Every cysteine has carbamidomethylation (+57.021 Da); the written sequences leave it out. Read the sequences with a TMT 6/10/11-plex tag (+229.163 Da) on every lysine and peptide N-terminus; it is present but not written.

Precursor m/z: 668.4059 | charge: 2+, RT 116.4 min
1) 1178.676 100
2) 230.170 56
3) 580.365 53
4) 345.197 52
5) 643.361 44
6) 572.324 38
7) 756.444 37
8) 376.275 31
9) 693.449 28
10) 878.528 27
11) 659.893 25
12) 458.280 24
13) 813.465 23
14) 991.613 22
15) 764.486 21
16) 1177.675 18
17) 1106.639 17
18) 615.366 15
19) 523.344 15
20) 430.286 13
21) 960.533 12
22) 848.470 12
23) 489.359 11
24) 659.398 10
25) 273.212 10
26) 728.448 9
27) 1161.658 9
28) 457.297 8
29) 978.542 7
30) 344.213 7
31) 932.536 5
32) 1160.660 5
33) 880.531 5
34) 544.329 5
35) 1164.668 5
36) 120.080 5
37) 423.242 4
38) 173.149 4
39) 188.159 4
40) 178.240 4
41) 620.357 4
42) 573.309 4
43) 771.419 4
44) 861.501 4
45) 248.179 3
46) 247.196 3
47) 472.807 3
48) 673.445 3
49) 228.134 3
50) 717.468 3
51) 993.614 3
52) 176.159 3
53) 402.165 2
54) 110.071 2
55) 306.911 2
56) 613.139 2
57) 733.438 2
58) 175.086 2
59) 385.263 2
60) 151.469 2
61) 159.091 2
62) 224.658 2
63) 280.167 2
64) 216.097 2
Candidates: {"DLNALGFK": "99%"}
Error: +0.6 ppm
Matched intensity: 67%
Bond coverage: 7 of 7
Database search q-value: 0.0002
Species: Felis catus
Neutral mass: 1334.797 Da
What each peak is:
120.080 → imm F
228.134 → internal LN
230.170 → cleaved tag
345.197 → b1
376.275 → y1
430.286 → a2
458.280 → b2
523.344 → y2
544.329 → a3
572.324 → b3
580.365 → y3
615.366 → a4
643.361 → b4
659.398 → parent-H2O²⁺
659.893 → parent-NH3²⁺
693.449 → y4
728.448 → a5
756.444 → b5
764.486 → y5
813.465 → b6
861.501 → y6-NH3
878.528 → y6
932.536 → a7
960.533 → b7
991.613 → y7

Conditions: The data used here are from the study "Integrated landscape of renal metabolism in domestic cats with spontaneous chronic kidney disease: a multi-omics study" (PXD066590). The sample under study is from Felis catus. Sample details: material: kidney cortex. The sample was digested using trypsin. Mass spectrometer: Orbitrap Fusion Lumos.